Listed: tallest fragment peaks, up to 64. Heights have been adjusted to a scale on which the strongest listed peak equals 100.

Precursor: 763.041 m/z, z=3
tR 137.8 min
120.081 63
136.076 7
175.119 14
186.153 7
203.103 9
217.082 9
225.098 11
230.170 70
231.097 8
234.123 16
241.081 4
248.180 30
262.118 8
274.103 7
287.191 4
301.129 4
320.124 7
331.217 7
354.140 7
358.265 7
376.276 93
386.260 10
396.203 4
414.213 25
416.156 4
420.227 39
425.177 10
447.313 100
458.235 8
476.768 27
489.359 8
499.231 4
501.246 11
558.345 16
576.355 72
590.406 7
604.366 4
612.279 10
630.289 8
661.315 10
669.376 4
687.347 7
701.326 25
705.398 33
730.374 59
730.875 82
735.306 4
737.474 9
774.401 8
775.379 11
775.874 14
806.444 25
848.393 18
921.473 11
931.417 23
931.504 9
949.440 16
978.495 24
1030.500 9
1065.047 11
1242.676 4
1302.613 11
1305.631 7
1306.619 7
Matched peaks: y1 +K(tmt) at 376.276 | y2 +A at 447.313 | y3 +E at 576.355 | y4 +E at 705.398 | y5 +T at 806.444 | y6 +D at 921.473 | y7 +G at 978.495 | b3 +LYH at 414.213 | b4 +S at 501.246 | b5 +E at 630.289 | b6 +A at 701.326 | b7 +F at 848.393 | b8 +T at 949.440 | y1-18 at 358.265 | y3-18 at 558.345 | b3-18 at 396.203 | b5-18 at 612.279 | b9-18 at 1030.500 | internal-TE-28 at 203.103 | internal-SE at 217.082 | internal-HS at 225.098 | internal-TE at 231.097 | internal-NF-28 at 234.123 | internal-NF at 262.118 | internal-GDT at 274.103 | internal-YH at 301.129 | internal-FGD at 320.124 | internal-HSE at 354.140 | internal-HSEA at 425.177 | imm. F at 120.081 | imm. Y at 136.076 | cleaved tag at 230.170
Likeliest peptide: LYHSEAFTVNFGDTEEAK(tmt)
Match probability: 0.99
PTMs: a TMT 6/10/11-plex tag on K18 | Formula: C100[13C]4H152N23[15N]O34 | Theoretical neutral mass: 2286.1007 Da | Matched intensity: 62% | Cleavages seen: 13 of 17 | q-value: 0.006 | Residues whose order the peaks leave open: L1-H3, V9-F11

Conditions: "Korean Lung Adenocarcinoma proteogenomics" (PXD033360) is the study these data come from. The sample was prepared from Homo sapiens. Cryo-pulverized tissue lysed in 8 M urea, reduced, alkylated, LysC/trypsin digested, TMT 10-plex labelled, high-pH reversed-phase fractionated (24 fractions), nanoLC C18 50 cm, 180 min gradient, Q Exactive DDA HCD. Experimental condition: material: lung tissue; clinical group: never-smoker lung adenocarcinoma without EGFR or ALK alteration; extract: tryptic peptides, high-pH reversed-phase fraction, global proteome; fraction: 23. The peptides result from digestion with trypsin. Instrument: Q Exactive (fragmentation by HCD).